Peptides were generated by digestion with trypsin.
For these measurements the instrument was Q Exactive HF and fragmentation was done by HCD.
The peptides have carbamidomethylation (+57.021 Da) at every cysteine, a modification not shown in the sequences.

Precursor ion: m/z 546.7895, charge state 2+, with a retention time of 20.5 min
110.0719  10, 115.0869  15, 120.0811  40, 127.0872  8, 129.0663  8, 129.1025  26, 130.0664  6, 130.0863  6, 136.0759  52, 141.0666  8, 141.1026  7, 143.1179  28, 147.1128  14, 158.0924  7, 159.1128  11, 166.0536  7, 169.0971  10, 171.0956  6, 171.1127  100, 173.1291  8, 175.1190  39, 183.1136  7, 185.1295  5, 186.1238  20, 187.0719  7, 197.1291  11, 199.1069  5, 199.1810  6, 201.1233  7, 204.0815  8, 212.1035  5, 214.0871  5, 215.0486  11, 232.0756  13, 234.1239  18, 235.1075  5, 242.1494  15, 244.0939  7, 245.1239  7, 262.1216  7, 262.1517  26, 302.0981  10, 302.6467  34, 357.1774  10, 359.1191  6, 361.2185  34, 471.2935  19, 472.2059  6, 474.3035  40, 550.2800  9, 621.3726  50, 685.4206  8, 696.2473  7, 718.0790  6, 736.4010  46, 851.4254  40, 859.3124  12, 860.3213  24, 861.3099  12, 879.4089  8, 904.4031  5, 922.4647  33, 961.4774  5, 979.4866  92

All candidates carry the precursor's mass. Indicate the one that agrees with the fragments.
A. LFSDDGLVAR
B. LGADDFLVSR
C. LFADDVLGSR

B
Matched ions (b and y): 2 for A, 13 for B and 3 for C.

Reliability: almost certain, 99%
Annotated peaks: 120.08 (F immonium), 129.07 (GA internal), 143.12 (a2), 158.09 (y1-NH3), 171.11 (b2), 175.12 (y1), 187.07 (AD internal), 242.15 (b3), 244.09 (GAD internal), 245.12 (y2-NH3), 262.15 (y2), 302.10 (ADD internal), 357.18 (b4), 359.12 (GADD internal), 361.22 (y3), 472.21 (b5), 474.30 (y4), 621.37 (y5), 736.40 (y6), 851.43 (y7), 922.46 (y8), 961.48 (y9-H2O), 979.49 (y9)